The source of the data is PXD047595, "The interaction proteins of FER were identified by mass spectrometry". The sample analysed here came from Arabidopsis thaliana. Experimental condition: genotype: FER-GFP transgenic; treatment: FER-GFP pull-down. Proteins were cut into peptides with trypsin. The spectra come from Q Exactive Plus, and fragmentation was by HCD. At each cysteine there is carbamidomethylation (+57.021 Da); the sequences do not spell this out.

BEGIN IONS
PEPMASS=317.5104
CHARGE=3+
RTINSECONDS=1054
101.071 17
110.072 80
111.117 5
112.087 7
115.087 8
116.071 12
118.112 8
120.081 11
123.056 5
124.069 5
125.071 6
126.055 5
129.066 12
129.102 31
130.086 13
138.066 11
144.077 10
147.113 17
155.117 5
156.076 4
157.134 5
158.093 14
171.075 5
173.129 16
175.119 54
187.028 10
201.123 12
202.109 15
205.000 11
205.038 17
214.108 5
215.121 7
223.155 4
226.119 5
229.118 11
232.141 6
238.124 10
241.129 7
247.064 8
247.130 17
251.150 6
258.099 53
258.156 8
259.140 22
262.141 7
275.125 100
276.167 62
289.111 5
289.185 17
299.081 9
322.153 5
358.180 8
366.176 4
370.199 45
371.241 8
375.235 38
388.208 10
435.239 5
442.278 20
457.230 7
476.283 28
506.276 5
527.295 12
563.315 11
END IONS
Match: HHLSTVTR
Conf.: 0.99
Modifications: none; Calculated mass: 949.5094 Da; Precursor error: +0.0 ppm; Backbone bonds with an ion: 6 of 7; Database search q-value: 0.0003; Observed mass: 949.509 Da; Order not shown by the fragments: none
Peak annotations: immonium H at 110.072; immonium R-17 at 112.087; b2^2 at 138.066; y1-17 at 158.093; int. LS-28 at 173.129; y1 at 175.119; int. LS at 201.123; int. HL-28 at 223.155; b4-18^2 at 229.118; b4^2 at 238.124; a2 at 247.130; int. HL at 251.150; y2-18 at 258.156; y2-17 at 259.140; b2 at 275.125; y2 at 276.167; b3-18 at 370.199; y3 at 375.235; b3 at 388.208; b4-18 at 457.230; y4 at 476.283; y5 at 563.315